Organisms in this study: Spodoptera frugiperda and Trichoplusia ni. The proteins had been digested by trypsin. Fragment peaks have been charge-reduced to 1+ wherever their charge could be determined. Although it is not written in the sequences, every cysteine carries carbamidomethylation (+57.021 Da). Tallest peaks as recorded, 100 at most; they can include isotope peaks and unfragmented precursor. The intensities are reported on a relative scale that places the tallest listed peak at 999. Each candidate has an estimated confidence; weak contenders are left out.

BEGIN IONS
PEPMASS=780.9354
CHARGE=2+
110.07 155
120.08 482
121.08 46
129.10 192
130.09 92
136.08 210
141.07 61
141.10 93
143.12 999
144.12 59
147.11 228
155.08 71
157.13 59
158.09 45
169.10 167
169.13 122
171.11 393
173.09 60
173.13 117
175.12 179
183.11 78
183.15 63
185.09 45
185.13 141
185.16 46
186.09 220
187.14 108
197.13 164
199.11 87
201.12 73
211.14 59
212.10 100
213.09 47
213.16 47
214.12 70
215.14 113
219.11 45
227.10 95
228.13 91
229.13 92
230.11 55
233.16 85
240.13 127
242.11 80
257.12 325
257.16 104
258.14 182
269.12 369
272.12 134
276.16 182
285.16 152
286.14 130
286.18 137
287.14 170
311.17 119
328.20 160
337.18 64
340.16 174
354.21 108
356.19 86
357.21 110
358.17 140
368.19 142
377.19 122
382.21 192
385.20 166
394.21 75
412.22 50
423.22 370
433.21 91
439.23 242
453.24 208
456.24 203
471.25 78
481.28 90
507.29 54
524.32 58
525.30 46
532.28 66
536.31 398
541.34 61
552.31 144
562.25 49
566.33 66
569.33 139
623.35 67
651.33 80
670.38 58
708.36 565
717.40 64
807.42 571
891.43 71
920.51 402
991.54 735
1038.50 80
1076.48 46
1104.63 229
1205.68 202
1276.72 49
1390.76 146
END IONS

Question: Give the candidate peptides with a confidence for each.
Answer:
- AVGGATIAIVGDLFEK (almost certain)

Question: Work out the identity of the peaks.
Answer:
- 147.11: y1
- 276.16: y2
- 423.22: y3
- 536.31: y4
- 651.33: y5
- 708.36: y6
- 807.42: y7
- 920.51: y8
- 991.54: y9
- 1104.63: y10
- 1205.68: y11
- 1276.72: y12
- 1390.76: y14
- 171.11: b2
- 228.13: b3
- 285.16: b4
- 356.19: b5
- 129.10: y1-H2O
- 130.09: y1-NH3
- 258.14: y2-H2O
- 439.23: b6-H2O
- 552.31: b7-H2O
- 623.35: b8-H2O
- 143.12: a2
- 257.16: a4
- 328.20: a5
- 155.08: AT-H2O internal
- 157.13: IA-CO internal
- 173.09: AT internal
- 185.13: IA internal
- 185.16: IV-CO internal
- 186.09: GGA internal
- 187.14: TI-CO internal
- 197.13: TI-H2O internal
- 212.10: GAT-H2O internal
- 213.16: IV internal
- 214.12: VGG internal
- 215.14: TI internal
- 230.11: GAT internal
- 272.12: VGD internal
- 286.14: GDL internal
- 286.18: ATI internal
- 287.14: GGAT internal
- 357.21: ATIA internal
- 433.21: GDLF internal
- 120.08: F immonium
- 121.08: F immonium isotope
- 144.12: a2 isotope